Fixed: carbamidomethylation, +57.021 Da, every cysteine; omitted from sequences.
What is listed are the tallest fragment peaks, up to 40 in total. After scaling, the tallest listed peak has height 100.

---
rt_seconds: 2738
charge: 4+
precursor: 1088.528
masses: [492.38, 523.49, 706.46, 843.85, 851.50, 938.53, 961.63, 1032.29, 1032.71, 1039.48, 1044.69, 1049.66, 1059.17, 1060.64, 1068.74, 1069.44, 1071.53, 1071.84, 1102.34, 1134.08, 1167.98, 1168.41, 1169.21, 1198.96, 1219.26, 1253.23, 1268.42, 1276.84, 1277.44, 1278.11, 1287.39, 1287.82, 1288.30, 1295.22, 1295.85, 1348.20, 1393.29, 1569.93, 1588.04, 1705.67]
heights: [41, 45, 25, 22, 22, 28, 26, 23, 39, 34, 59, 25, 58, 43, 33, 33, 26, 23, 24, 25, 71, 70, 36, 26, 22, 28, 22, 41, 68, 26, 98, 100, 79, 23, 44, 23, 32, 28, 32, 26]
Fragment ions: no ion series assigned
Proposed peptides: no peptide assigned

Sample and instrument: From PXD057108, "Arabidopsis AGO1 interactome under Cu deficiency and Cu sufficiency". organism=Arabidopsis thaliana. Conditions of this sample: strain: Col-0; material: seedlings; time: 12 days growth; extract: Strep-Tactin affinity purification of TST-AGO1 complexes. Protease: trypsin. Fragment spectra were generated by CID and measured on Orbitrap Fusion. Low-resolution MS/MS; allow 0.5 m/z on fragment masses.